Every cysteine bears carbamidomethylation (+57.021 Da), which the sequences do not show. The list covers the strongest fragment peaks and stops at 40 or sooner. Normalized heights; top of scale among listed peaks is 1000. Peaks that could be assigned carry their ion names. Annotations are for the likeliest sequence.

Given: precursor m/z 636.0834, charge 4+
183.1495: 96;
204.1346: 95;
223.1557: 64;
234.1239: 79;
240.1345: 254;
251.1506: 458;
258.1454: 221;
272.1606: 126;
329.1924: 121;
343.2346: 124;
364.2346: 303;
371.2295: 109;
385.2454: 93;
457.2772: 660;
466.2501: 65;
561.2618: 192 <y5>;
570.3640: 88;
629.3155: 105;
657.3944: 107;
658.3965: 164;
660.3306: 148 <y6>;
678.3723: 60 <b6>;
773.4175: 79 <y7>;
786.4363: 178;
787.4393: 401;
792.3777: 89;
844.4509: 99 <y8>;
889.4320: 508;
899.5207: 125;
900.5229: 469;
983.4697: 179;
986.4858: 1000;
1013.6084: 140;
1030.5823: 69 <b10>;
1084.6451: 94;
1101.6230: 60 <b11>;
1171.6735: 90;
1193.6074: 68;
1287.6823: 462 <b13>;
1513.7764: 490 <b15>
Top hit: SRPLSHPALAAADPELAALVGAEER
Match confidence: strong
Molecular formula: C110H181N33O36 | Calculated monoisotopic mass: 2540.3347 Da | Precursor mass error: -11.9 ppm | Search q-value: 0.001 | Protein match: Serine hydroxymethyltransferase (glyA3, A0ABY3YZP1) | Protein's organism: Streptomyces rimosus

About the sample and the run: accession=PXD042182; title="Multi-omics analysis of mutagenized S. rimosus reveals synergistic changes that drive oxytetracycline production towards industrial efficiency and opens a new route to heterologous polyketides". Sample organism: Streptomyces rimosus subsp. rimosus. Recorded for this sample: material: cells. Proteolytic enzyme: trypsin. Note that the instrument was Q Exactive HF. Multiply charged fragments may be listed at their singly charged m/z, since the data were charge-deconvoluted.